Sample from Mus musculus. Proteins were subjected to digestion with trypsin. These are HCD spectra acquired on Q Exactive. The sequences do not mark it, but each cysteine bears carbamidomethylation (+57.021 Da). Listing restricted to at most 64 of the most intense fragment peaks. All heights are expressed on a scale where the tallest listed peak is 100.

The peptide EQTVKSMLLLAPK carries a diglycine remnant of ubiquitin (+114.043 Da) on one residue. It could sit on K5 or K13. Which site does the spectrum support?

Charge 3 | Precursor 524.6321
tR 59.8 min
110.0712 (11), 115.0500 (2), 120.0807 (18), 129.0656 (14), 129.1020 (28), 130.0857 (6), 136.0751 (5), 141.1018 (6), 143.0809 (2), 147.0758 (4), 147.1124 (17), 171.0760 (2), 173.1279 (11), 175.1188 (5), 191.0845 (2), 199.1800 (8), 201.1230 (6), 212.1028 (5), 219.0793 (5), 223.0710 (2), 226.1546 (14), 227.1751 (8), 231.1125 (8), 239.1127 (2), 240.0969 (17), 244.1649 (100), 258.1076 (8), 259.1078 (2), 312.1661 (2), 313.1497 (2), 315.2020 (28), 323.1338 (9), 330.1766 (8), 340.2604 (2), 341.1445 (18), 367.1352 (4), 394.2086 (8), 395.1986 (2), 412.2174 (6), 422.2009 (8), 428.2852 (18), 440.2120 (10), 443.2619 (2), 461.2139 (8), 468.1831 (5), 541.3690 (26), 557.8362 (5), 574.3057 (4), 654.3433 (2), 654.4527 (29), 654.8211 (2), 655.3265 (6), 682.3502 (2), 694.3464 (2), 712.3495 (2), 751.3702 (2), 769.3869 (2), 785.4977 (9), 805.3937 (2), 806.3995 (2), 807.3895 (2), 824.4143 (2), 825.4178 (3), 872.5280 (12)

The location is K5: EQTVK[GG]SMLLLAPK. The signal assigned to y2 at 244.1649, y3 at 315.2020 and y6 at 654.4527 is compatible with K5 and not with K13.

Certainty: 0.99
Annotation:
mz,ion
244.1649,y2
654.4527,y6
315.2020,y3
129.1020,y1-H2O
541.3690,y5
341.1445,b3-H2O
428.2852,y4
240.0969,b2-H2O
147.1124,y1
226.1546,y2-H2O
872.5280,y8
173.1279,internal-TV-CO
440.2120,b4-H2O
785.4977,y7
199.1800,internal-LL-CO
258.1076,b2
461.2139,internal-K[GG]SM
330.1766,internal-K[GG]S
227.1751,internal-LL
130.0857,y1-NH3
201.1230,internal-TV
557.8362,y9²⁺
219.0793,internal-SM
443.2619,internal-TVK[GG]
682.3502,b5-H2O
312.1661,internal-K[GG]S-H2O
340.2604,internal-LLL
769.3869,b6-H2O
191.0845,internal-SM-CO